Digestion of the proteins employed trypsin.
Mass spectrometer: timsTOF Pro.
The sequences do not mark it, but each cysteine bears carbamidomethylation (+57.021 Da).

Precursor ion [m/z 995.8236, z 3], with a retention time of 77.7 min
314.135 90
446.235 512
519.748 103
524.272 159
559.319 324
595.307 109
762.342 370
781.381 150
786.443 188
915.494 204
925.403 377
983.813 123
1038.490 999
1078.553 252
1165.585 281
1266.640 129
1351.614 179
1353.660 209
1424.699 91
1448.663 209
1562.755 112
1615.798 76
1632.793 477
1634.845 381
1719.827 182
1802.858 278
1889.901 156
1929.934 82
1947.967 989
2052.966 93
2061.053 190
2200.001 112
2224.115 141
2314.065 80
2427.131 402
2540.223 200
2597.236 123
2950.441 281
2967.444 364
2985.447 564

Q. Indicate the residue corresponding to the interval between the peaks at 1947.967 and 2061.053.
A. The separation is 113.086, consistent with leucine or isoleucine (L/I) at residue mass 113.084.

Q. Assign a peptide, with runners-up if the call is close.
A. REDDFVYLPTDPLASTSYENILGGNAK
Reliability: firm

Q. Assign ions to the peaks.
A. y_5 = 446.235, y_6 = 559.319, y_8 = 786.443, y_9 = 915.494, y_10 = 1078.553, y_11 = 1165.585, y_12 = 1266.640, y_13 = 1353.660, y_14 = 1424.699, y_16 = 1634.845, y_19 = 1947.967, y_20 = 2061.053, y_21 = 2224.115, b_6 = 762.342, b_7 = 925.403, b_8 = 1038.490, b_8^2 = 519.748, b_11 = 1351.614, b_12 = 1448.663, b_13^2 = 781.381, b_14 = 1632.793, b_15 = 1719.827, b_19 = 2200.001, b_20 = 2314.065, b_21 = 2427.131, b_22 = 2540.223, b_23 = 2597.236, y_19-18 = 1929.934, b_16-18 = 1802.858, b_17-18 = 1889.901, b_18-18 = 2052.966, precursor = 2985.447, int. PTD = 314.135, int. PTDPL = 524.272, int. PTDPLA = 595.307

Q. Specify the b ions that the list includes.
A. b6, b7, b8, b11, b12, b13, b14, b15, b19, b20, b21, b22 and b23.

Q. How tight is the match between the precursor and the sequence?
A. The m/z calculates to 995.8207, so the error is +2.9 ppm.